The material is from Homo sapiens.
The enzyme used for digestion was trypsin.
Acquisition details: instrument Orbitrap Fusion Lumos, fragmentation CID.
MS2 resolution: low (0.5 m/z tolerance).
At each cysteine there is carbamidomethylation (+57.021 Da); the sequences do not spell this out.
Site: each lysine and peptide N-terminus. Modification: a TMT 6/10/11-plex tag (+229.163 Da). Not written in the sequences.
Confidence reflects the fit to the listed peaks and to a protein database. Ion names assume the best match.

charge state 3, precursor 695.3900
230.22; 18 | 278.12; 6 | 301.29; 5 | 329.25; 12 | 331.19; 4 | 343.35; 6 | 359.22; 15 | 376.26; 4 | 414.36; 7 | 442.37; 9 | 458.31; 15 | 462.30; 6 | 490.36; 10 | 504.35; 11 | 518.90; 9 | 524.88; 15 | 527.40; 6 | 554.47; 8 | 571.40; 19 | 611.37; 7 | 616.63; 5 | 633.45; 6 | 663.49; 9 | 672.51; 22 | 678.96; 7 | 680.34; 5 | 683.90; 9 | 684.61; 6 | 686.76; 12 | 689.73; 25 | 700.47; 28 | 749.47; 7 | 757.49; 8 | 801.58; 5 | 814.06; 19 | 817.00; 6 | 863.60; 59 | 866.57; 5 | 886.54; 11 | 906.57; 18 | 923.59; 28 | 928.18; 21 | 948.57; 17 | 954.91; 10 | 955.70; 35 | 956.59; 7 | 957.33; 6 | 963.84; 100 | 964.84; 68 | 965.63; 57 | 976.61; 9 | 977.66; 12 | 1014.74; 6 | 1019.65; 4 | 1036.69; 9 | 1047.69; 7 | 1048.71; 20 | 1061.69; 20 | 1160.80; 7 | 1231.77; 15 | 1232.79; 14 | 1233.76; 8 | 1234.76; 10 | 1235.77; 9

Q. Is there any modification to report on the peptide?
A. No modifications to list.

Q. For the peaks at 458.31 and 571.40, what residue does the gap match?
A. They sit 113.09 apart, and that matches leucine or isoleucine (L/I) (residue mass 113.08).

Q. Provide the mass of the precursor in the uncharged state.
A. 2083.148 Da, which is the difference m/z − 1.00728 multiplied by 3.

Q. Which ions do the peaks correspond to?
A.
m/z 863.60: y13^2+ or b5
m/z 955.70: b13^2+
m/z 923.59: y6
m/z 700.47: b4
m/z 689.73: precursor-18^3+
m/z 672.51: a4
m/z 1048.71: b7
m/z 814.06: y12^2+
m/z 571.40: b3
m/z 906.57: y6-17
m/z 458.31: b2
m/z 359.22: b1
m/z 524.88: b7^2+
m/z 977.66: b6
m/z 1036.69: y7
m/z 518.90: y7^2+
m/z 757.49: y11^2+
m/z 554.47: y8^2+
m/z 611.37: y9^2+
m/z 817.00: b11^2+
m/z 866.57: y5
m/z 331.19: a1
m/z 1019.65: y7-17

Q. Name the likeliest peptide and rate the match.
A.
1) EVLEYNAIGGKYNR	0.99